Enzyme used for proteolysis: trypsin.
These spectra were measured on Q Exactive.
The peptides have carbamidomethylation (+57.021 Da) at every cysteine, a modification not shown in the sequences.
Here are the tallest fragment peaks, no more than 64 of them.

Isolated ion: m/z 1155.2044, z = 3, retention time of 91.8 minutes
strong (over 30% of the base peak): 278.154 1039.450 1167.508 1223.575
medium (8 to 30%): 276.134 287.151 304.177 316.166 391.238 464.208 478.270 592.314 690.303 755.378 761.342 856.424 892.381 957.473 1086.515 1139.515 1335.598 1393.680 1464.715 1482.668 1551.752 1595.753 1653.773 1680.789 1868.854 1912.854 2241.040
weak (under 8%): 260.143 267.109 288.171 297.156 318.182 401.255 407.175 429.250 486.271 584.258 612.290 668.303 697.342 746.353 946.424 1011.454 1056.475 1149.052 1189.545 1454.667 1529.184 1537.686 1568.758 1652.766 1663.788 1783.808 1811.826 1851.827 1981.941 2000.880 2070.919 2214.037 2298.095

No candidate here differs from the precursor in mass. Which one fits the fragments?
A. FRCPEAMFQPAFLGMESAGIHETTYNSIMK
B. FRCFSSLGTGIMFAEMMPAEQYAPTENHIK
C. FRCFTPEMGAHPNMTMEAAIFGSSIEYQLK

Pick A, FRCPEAMFQPAFLGMESAGIHETTYNSIMK.

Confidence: confident, 99%
Fragment annotation: 278.154 [y2], 391.238 [y3], 478.270 [y4], 592.314 [y5], 755.378 [y6], 856.424 [y7], 957.473 [y8], 1086.515 [y9], 1223.575 [y10], 612.290 [y10 2+], 1393.680 [y12], 697.342 [y12 2+], 1464.715 [y13], 1551.752 [y14], 1680.789 [y15], 1811.826 [y16], 1868.854 [y17], 1981.941 [y18], 1149.052 [y21 2+], 304.177 [b2], 464.208 [b3], 690.303 [b5], 761.342 [b6], 892.381 [b7], 1039.450 [b8], 1167.508 [b9], 584.258 [b9 2+], 1335.598 [b11], 668.303 [b11 2+], 1482.668 [b12], 1595.753 [b13], 1652.766 [b14], 1783.808 [b15], 1912.854 [b16], 2070.919 [b18], 2241.040 [b20], 1189.545 [b21 2+], 260.143 [y2-H2O], 1851.827 [y17-NH3], 287.151 [b2-NH3], 1011.454 [a8], 1139.515 [a9], 1454.667 [a12], 267.109 [HE internal], 276.134 [FQ internal], 297.156 [QPA internal], 316.166 [PAF internal], 318.182 [FLG internal], 407.175 [MFQ internal], 429.250 [PAFL internal], 486.271 [PAFLG internal], 1653.773 [b14 isotope]